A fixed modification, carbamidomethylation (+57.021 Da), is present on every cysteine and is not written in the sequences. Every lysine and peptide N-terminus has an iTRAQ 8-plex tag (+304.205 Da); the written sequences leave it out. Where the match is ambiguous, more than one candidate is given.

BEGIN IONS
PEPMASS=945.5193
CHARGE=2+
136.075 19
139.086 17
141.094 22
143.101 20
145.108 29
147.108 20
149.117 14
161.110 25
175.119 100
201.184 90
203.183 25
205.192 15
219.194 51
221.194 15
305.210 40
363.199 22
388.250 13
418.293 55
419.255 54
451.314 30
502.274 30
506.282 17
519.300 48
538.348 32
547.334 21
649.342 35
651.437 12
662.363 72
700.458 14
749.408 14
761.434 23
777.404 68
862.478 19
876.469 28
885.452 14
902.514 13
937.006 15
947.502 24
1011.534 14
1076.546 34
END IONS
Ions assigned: y1+ = 175.119 | cleaved tag = 305.210 | b1+ = 418.293 | y4-NH3+ = 502.274 | y4+ = 519.300 | b2+ = 547.334 | b3+ = 662.363 | b4+ = 761.434 | b5+ = 862.478 | parent-NH3++ = 937.006 | y9-NH3+ = 1011.534
Peptide candidates:
* IEDVTPIPSDSTRR: 99%
Modifications: only the fixed ones
Monoisotopic mass: 1889.0161 Da
Matched intensity: 36%
Cleavages seen: 7 of 13
Organism: Phaeodactylum tricornutum
Precursor neutral mass: 1889.024 Da
Residues whose order the peaks leave open: P6-D10, S11-R13

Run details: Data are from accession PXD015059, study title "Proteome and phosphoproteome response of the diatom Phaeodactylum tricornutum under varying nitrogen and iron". Species: Phaeodactylum tricornutum. Sample conditions: material: cells. The digest was prepared with trypsin. Acquisition instrument: LTQ Orbitrap Velos.